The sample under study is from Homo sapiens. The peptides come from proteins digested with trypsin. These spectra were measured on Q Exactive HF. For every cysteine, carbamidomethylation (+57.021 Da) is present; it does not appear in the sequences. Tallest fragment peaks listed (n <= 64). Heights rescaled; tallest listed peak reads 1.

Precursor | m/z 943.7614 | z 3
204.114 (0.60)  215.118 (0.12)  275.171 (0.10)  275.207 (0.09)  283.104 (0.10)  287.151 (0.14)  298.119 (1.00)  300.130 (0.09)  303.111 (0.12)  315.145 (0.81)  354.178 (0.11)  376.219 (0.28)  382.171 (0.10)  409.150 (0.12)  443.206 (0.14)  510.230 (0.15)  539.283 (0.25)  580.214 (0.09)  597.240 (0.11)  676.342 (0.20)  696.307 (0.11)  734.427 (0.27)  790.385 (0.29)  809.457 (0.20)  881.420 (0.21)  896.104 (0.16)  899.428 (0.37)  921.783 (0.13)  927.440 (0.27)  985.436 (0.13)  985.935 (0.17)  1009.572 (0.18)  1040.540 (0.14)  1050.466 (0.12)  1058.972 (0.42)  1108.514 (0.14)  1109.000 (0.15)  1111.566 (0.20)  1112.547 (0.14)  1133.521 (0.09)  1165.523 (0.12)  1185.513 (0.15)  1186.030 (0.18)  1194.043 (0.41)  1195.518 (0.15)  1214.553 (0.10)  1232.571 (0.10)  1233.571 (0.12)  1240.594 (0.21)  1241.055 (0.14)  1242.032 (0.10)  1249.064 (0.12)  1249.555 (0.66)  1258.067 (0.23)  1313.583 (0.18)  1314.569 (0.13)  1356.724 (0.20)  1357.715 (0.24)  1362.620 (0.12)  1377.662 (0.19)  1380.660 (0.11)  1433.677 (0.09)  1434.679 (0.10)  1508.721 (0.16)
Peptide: WQQGNVFS[Formyl]CSVMHEALHNHYTQK [0.45]; else WQQGNVFSCS[Formyl]VMHEALHNHYTQK [0.45]
Neutral mass: 2828.262 Da
Identified fragments under the best match: y2+ (275.171), y3+ (376.219), y4+ (539.283), y5+ (676.342), y6+ (790.385), y7+ (927.440), y9+ (1111.566), y11+ (1377.662), y12+ (1508.721), y16++ (985.436), y17++ (1058.972), y18++ (1108.514), y19++ (1165.523), y20++ (1194.043), y21++ (1258.067), b2+ (315.145), b3+ (443.206), y17-NH3++ (1050.466), y21-H2O++ (1249.064), y21-NH3++ (1249.555), y22-NH3++ (1313.583), b2-NH3+ (298.119), b5-NH3+ (597.240), b6-NH3+ (696.307), a2+ (287.151), internal QGN (300.130), y16++ M+1 (985.935)